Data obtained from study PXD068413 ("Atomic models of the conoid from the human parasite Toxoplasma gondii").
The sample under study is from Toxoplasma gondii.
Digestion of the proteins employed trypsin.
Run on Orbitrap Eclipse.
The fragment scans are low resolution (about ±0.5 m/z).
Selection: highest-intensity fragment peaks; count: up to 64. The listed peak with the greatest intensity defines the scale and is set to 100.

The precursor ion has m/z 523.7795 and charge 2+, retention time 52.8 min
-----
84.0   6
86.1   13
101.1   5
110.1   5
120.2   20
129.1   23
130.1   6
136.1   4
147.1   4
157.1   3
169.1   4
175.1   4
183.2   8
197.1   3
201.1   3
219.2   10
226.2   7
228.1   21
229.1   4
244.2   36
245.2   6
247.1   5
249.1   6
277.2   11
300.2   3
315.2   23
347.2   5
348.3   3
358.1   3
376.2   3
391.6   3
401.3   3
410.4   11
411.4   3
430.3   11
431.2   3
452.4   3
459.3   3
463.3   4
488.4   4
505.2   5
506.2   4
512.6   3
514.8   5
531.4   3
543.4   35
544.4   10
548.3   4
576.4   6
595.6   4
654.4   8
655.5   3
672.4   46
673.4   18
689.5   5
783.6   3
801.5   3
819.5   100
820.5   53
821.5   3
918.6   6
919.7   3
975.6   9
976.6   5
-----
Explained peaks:
147.1: y1 +K
244.2: y2 +P
315.2: y3 +A
430.3: y4 +D
543.4: y5 +L
672.4: y6 +E
819.5: y7 +F
410.4: y7^2
918.6: y8 +V
975.6: y9 +G
488.4: y9^2
129.1: b2 +AG
228.1: b3 +V
226.2: y2-H2O
654.4: y6-H2O
801.5: y7-H2O
101.1: a2
347.2: a4
514.8: parent-H2O^2
86.1: L/I immonium
120.2: F immonium
431.2: y4+i
544.4: y5+i
673.4: y6+i
820.5: y7+i
919.7: y8+i
976.6: y9+i
Candidate peptides:
#1 AGVFELDAPK (confidence 0.99)
Modified residues: none
Formula: C48H75N11O15
Intensity explained: 75%
Backbone bonds with an ion: 9 of 9
Protein: B-box zinc finger domain-containing protein (TGME49_271880, S8EYN4)
Residues: 149-158
Precursor neutral mass: 1045.544 Da